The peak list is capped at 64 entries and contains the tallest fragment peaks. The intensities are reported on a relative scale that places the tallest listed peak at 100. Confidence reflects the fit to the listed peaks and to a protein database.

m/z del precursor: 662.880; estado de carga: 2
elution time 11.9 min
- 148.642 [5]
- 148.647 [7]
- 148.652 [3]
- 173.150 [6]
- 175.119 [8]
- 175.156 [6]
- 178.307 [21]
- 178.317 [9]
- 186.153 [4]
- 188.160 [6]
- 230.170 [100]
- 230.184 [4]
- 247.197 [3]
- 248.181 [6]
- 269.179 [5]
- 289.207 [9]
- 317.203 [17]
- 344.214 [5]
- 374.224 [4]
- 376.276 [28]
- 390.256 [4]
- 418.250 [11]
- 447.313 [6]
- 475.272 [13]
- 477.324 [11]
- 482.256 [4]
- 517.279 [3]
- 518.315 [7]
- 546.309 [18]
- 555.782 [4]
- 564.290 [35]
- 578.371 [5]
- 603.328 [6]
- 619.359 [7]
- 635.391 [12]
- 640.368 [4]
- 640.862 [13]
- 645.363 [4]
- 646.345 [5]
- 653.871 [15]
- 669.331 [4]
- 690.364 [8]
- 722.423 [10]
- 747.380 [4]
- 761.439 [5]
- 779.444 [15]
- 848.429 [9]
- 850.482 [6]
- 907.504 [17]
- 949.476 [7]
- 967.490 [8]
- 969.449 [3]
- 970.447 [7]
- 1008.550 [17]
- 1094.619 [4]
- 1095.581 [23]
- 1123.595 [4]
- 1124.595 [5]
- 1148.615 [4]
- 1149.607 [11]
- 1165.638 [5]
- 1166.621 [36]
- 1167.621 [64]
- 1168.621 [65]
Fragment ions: y1 +K[+229.1629] at 376.276 | y2 +T at 477.324 | y3 +T at 578.371 | y4 +G at 635.391 | y5 +S at 722.423 | y6 +G at 779.444 | y7 +A at 850.482 | y8 +G at 907.504 | y9 +T at 1008.550 | b1 +[+229.1629]-S at 317.203 | b2 +T at 418.250 | b3 +G at 475.272 | b4 +A at 546.309 | b5 +G at 603.328 | b6 +S at 690.364 | b7 +G at 747.380 | b8 +T at 848.429 | b9 +T at 949.476 | y6-18 at 761.439 | a1 at 289.207 | a2 at 390.256 | a4 at 518.315 | parent-18^2+ at 653.871 | cleaved tag at 230.170
Possible sequences:
#1 [+229.1629]-STGAGSGTTK[+229.1629] | 0.99
Modifications: a TMT 6/10/11-plex tag on the N-terminus and a TMT 6/10/11-plex tag on K10; Formula: C49[13C]8H99N13[15N]2O20; Bonds covered: 9 of 9; Protein match: Probable histone H2AXa (At1g08880, O04848); Taxon: Arabidopsis thaliana; Measured neutral mass: 1323.745 Da; Order not fixed by the main ion series: none

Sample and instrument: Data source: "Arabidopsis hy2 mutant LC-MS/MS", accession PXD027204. The sample was prepared from Arabidopsis thaliana. Sample details: strain: Col-4; material: seedlings; genotype: wild type; medium: half-strength Murashige and Skoog, 1% sucrose, agar; fraction: 5. The digesting enzyme was trypsin. Instrument: Orbitrap Fusion Lumos (fragmentation by HCD).